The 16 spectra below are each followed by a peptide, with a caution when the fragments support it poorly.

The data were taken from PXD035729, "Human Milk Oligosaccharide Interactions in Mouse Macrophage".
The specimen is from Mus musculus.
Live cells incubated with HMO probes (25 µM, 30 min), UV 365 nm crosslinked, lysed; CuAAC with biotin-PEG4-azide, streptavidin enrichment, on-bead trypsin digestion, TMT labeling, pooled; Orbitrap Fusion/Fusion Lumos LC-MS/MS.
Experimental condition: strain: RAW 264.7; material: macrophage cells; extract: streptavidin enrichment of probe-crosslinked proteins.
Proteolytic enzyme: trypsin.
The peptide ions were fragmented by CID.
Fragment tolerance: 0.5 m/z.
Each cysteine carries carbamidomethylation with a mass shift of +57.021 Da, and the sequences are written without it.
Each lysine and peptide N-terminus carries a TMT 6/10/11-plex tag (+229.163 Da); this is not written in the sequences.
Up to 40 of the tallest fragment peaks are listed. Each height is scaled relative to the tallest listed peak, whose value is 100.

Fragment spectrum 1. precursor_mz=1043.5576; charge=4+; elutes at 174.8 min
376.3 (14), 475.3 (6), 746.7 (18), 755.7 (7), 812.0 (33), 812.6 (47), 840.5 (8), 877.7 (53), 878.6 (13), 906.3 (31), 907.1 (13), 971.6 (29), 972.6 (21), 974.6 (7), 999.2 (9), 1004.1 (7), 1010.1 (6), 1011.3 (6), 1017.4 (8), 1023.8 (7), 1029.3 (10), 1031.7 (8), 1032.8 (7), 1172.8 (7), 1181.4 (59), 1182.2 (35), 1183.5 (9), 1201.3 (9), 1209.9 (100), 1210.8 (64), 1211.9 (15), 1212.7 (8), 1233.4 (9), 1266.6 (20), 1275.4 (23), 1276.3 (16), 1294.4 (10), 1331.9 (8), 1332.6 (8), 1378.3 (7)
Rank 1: NVTASGVIPQISLIMGPCAGGAVYSPALTDFTFMVK
Probability: 60%
Annotation:
y21++ 1209.9
y20++ 1181.4
b15++ 877.7
b14++ 812.0
b16++ 906.3
b8 971.6
y22++ 1275.4
b8 isotope 972.6
y1 376.3
b7-H2O 840.5
y23++ 1331.9
y17++ 1017.4
b13++ 755.7
y2 475.3

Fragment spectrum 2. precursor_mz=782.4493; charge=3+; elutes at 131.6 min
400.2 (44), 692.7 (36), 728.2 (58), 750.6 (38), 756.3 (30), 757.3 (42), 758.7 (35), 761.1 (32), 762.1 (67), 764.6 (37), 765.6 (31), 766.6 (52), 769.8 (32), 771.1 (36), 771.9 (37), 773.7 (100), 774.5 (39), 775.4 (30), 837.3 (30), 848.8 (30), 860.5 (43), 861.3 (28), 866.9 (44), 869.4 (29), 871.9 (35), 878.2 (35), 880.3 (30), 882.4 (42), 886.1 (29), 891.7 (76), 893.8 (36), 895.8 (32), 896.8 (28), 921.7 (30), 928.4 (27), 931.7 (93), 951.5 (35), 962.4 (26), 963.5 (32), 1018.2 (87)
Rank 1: KVIPETEQAGVLNWFR
Probability: 80%
Annotation:
y7 891.7
b9++ 728.2
b8++ 692.7
y15++ 880.3
b10++ 756.3
y8 962.4

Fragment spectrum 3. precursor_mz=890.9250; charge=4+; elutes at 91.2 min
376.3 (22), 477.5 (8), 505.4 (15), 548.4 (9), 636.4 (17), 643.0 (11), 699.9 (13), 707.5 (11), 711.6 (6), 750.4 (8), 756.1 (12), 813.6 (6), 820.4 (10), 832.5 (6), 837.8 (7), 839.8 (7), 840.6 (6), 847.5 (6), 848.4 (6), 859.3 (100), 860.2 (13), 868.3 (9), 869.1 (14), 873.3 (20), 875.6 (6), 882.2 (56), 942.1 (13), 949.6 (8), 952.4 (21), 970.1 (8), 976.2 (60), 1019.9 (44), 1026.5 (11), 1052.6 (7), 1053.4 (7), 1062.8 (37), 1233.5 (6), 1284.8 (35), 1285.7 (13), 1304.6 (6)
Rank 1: NSM[+15.9949]HVDM[+15.9949]ADEAYSIGPAPSQQSYLAMEK
Probability: 90%
Monoisotopic mass: 3559.6675 Da; Precursor error: +1.0 ppm; Organism: Mus musculus; Stretches of unproven order: N1-Y12, S13-I14, P16-A17, P18-Y23
Annotation:
y1 376.3
y3 636.4
y2 505.4
b15++ 942.1
y11++ 756.1
y4 707.5
y5 820.4
y14++ 868.3
y7-H2O 1052.6
b12++ 813.6

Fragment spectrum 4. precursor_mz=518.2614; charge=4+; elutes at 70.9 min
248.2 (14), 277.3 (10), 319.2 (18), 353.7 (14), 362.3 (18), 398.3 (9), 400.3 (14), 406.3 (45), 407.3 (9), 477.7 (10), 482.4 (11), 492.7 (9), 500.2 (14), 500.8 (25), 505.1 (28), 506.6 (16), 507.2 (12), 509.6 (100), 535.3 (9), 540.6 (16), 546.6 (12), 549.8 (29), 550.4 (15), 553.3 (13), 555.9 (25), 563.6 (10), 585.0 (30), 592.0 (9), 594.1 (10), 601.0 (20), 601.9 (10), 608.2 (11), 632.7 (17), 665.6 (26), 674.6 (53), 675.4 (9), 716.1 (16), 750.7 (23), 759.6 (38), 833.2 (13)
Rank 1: LHTQDQFSPFSFSSGR
Probability: 90%
Monoisotopic mass: 2069.0169 Da; Precursor error: -0.2 ppm; Organism: Mus musculus; Stretches of unproven order: L1-F7, P9-F10, S14-R16
Annotation:
y4 406.3
b11++ 759.6
y3 319.2
b10++ 716.1
b7++ 550.4
b12++ 833.2
y5 553.3
b8++ 594.1
y5++ 277.3
y4 isotope 407.3
y5-H2O 535.3

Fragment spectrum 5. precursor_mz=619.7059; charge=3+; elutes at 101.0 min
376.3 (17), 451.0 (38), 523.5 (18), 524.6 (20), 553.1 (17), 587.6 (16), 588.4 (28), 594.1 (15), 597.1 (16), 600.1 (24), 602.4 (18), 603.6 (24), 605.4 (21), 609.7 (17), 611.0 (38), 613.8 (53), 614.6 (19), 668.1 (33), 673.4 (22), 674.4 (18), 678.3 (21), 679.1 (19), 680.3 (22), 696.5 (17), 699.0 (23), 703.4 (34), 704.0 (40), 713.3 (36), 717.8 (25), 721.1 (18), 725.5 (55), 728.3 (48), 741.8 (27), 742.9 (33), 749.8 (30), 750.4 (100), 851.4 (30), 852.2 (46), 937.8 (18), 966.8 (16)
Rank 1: KLAEFGTEFK
Probability: 95%
Monoisotopic mass: 1856.1016 Da; Precursor error: -3.1 ppm; Organism: Mus musculus; Stretches of unproven order: K1-E4
Annotation:
p-H2O+++ 613.8
b4++ 451.0
b8++ 668.1
b9++ 741.8
b7++ 603.6
b5++ 524.6
y2 523.5
y1 376.3
b6++ 553.1

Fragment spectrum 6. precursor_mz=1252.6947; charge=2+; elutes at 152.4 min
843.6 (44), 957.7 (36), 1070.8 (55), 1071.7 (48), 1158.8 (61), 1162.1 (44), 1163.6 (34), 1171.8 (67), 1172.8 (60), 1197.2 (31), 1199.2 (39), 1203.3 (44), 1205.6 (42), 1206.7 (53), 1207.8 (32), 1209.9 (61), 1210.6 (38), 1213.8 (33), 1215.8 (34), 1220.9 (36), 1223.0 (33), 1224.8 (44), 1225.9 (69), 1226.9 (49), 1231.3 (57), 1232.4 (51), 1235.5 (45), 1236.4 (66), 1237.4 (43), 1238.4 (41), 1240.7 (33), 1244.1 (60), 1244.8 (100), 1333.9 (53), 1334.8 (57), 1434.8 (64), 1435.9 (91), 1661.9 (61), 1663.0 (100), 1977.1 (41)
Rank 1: VSINTVNLTAGPQVMEVTVFR
Probability: 90%
Monoisotopic mass: 2503.3671 Da; Precursor error: +3.1 ppm; Organism: Mus musculus; Stretches of unproven order: V1-V6, A10-G11, P12-R21
Annotation:
b9 1171.8
y13 1434.8
y15 1661.9
p-H2O++ 1244.1
b9 isotope 1172.8
b8 1070.8
y12 1333.9
b6 843.6
b10-H2O 1224.8
y10 1205.6
b7 957.7

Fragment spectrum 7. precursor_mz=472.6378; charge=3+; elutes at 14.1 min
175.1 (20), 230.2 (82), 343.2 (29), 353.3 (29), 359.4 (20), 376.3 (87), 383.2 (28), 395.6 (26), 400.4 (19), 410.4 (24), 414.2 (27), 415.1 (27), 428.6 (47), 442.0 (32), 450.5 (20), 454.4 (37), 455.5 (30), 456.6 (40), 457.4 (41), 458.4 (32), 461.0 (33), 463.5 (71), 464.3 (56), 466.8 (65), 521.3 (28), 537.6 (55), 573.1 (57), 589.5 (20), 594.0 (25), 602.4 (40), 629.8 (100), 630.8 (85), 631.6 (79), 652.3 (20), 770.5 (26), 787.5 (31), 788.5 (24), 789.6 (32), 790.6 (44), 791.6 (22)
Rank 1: LTGQQVAIK
Probability: 95%
Monoisotopic mass: 1414.8913 Da; Precursor error: +0.2 ppm; Organism: Mus musculus; Stretches of unproven order: T2-Q4, Q5-V6, A7-I8
Annotation:
y1 376.3
p-H2O+++ 466.8
y8++ 537.6
b6++ 428.6
y5 787.5
b1 343.2
b8++ 521.3
y5-NH3 770.5

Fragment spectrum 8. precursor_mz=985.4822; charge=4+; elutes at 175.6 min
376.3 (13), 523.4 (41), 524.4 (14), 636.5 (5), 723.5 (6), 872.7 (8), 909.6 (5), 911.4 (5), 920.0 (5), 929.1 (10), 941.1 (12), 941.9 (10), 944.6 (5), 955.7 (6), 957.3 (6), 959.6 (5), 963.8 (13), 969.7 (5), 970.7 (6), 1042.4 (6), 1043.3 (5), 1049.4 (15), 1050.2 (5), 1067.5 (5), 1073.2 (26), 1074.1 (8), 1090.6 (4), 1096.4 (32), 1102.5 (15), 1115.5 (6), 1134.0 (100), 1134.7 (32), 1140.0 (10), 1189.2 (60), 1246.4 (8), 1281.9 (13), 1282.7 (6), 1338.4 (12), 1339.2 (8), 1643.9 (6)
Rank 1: AGNALGGVDNEEEEELGDEAMMALDQNLASLFK
Probability: 60%
Annotation:
y2 523.4
y2 isotope 524.4
y1 376.3
b23++ 1281.9
b24++ 1338.4
b16++ 929.1
b22++ 1246.4
y4 723.5
y17++ 1042.4
y3 636.5
b16-H2O++ 920.0

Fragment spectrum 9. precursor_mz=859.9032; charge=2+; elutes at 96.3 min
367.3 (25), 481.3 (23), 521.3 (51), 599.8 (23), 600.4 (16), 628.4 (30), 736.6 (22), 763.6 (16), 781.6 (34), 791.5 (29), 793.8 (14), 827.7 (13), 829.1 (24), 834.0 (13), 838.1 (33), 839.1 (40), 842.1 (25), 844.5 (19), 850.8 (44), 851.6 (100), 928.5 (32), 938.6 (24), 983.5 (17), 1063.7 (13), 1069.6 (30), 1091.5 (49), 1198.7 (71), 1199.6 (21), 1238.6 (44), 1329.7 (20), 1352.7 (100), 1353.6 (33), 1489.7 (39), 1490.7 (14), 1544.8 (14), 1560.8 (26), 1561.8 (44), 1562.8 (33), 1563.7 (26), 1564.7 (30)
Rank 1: HNFYFMEMNTR
Probability: 99%
Monoisotopic mass: 1717.7908 Da; Precursor error: +0.6 ppm; Organism: Mus musculus; Stretches of unproven order: N9-T10
Annotation:
y10 1352.7
b7 1198.7
y4 521.3
y8 1091.5
y9 1238.6
p-H2O++ 850.8
y6 781.6
y10 isotope 1353.6
y7 928.5
b3 628.4
b6 1069.6
b4 791.5
b1 367.3
b5 938.6
b2 481.3
b7++ 599.8
b7 isotope 1199.6
b8 1329.7
a4 763.6
a3 600.4
b10 1544.8

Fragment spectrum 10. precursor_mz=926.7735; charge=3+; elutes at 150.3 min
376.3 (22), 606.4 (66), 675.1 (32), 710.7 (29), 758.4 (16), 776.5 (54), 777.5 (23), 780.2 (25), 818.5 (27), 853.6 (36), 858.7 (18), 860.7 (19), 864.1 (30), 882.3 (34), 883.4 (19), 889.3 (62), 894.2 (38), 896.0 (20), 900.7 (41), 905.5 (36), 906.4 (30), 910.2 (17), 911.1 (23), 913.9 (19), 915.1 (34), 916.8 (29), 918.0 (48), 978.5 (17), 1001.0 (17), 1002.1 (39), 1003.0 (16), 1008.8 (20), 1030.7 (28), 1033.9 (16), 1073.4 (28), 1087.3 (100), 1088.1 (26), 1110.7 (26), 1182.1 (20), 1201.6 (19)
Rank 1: SAPFWCNQGAACFFEGIDDK
Probability: 90%
Monoisotopic mass: 2777.2984 Da; Precursor error: +0.1 ppm; Organism: Mus musculus; Stretches of unproven order: S1-W5, N7-Q8, G9-A10, C12-F13
Annotation:
b17++ 1087.3
y3 606.4
y5 776.5
b15++ 1002.1
y6 905.5
b10++ 675.1
b13++ 864.1
b11++ 710.7
b16++ 1030.7
b5 818.5
y12++ 780.2
y5 isotope 777.5
y1 376.3
b6 978.5
y5-H2O 758.4

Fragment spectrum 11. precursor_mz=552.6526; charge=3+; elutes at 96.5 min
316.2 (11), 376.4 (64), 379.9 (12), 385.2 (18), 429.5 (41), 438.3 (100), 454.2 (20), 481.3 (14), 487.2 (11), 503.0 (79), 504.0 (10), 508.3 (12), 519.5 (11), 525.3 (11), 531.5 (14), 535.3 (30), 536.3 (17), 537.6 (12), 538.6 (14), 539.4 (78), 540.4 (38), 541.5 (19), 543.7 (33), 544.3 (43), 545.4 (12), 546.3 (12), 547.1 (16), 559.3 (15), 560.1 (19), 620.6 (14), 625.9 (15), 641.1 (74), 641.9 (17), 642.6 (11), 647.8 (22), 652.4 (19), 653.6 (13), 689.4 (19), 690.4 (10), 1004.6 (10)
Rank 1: M[+15.9949]AAGISVELYK
Probability: 99%
Monoisotopic mass: 1654.9370 Da; Precursor error: -0.6 ppm; Organism: Mus musculus; Stretches of unproven order: M1-A3, G4-I5, S6-V7
Annotation:
b7++ 438.3
b8++ 503.0
y2 539.4
b10++ 641.1
y1 376.4
b7-H2O++ 429.5
b5 689.4
y3 652.4
p-H2O+++ 547.1
b9++ 559.3
b6-H2O++ 379.9
b3 519.5
b8 1004.6
b5 isotope 690.4

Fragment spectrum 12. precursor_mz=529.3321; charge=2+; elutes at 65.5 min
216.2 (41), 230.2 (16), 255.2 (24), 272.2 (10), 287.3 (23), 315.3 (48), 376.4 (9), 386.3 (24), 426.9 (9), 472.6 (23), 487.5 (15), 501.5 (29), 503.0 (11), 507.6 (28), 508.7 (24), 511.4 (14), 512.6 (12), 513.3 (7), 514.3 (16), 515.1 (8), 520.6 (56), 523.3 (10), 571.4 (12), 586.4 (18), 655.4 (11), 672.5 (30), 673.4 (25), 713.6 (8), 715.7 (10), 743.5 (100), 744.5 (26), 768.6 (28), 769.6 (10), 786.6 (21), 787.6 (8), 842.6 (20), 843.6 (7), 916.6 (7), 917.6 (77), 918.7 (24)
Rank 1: ELVQIAR
Probability: 45%
Alternatives: LSVGSIPR 15%
The evidence is split between these peptides.
Annotation, taking the likeliest candidate:
p-H2O++ 520.6
b2 472.6
y5 586.4
y4 487.5
b3 571.4

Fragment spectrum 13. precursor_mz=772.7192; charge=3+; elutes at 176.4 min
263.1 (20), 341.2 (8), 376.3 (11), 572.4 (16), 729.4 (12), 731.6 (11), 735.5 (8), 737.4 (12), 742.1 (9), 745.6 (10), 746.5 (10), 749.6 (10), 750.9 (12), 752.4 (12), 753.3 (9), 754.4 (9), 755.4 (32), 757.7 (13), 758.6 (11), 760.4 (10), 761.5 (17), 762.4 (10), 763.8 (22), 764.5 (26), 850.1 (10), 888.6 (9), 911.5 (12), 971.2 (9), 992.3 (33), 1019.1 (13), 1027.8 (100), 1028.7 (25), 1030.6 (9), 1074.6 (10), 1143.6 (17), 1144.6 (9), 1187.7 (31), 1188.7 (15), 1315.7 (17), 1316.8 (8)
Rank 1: AADDALEDLPLEDTGNLAPF
Probability: 60%
Annotation:
b18++ 1027.8
b17++ 992.3
y2 263.1
b9 1143.6
b14++ 850.1
b9 isotope 1144.6
b12++ 742.1
b8 1030.6

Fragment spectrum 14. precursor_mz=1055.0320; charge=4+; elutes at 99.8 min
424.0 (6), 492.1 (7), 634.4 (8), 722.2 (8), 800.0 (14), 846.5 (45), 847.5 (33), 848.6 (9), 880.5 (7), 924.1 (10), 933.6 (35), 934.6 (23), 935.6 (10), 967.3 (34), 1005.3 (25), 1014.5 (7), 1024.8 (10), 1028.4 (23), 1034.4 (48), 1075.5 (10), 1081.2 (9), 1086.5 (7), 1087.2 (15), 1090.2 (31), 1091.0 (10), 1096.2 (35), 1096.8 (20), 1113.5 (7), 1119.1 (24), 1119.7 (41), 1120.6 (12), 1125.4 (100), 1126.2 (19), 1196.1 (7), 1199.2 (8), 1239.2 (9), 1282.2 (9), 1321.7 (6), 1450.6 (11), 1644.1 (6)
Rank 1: RPAGQQDEDTDKLLASPDASTLENSWSPDEEK
Probability: 60%
Annotation:
y5 846.5
y7 1119.7
y6 933.6
y6 isotope 934.6
y18++ 1096.8
y7 isotope 1120.6
y3 634.4
b11++ 722.2
b7++ 492.1
y5++ 424.0

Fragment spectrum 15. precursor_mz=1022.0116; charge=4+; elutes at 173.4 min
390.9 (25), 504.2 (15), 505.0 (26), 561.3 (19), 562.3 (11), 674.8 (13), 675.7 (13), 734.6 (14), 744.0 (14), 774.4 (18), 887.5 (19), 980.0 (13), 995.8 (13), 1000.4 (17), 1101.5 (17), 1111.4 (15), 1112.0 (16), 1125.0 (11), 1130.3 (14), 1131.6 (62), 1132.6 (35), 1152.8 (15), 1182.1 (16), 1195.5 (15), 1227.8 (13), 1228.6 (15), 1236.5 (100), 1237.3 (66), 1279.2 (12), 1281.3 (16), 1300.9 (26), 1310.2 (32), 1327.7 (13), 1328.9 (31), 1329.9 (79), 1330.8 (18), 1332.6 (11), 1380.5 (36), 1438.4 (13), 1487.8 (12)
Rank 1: ETEGQLEDPVTGEPATWMTFVISYWGEQIGQK
Probability: 90%
Monoisotopic mass: 4084.0181 Da; Precursor error: -0.2 ppm; Organism: Mus musculus; Stretches of unproven order: E1-Q5, E7-D8, P14-K32
Annotation:
y19++ 1236.5
b8 1131.6
b8 isotope 1132.6
y21++ 1328.9
y20++ 1300.9
y3 or a3 561.3
b6 887.5
b5 774.4
b9 1228.6
b10 1327.7

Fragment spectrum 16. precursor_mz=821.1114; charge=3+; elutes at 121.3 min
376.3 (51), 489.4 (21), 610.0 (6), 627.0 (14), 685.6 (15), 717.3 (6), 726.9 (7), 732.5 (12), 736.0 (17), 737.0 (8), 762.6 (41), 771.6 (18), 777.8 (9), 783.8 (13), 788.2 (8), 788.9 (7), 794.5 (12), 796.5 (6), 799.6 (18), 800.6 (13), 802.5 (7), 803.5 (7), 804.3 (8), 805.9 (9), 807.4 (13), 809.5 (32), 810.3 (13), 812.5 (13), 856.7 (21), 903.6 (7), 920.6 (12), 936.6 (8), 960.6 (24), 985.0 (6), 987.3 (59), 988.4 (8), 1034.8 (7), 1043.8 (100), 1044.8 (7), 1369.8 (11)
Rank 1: GEFTGTYITAVTATSNEIK
Probability: 90%
Monoisotopic mass: 2460.3154 Da; Precursor error: -1.2 ppm; Organism: Gallus gallus; Stretches of unproven order: G1-V11, T14-S15, N16-E17
Annotation:
b18++ 1043.8
b17++ 987.3
y1 376.3
b13-H2O++ 762.6
b15-H2O++ 856.7
y2 489.4
b13++ 771.6
b12++ 736.0
b11++ 685.6
b10-H2O++ 627.0
a6 794.5
y4 732.5
y6 920.6
b11 1369.8
b6-H2O 804.3
y6-NH3 903.6
b18-H2O++ 1034.8
b12-H2O++ 726.9
y5-NH3 802.5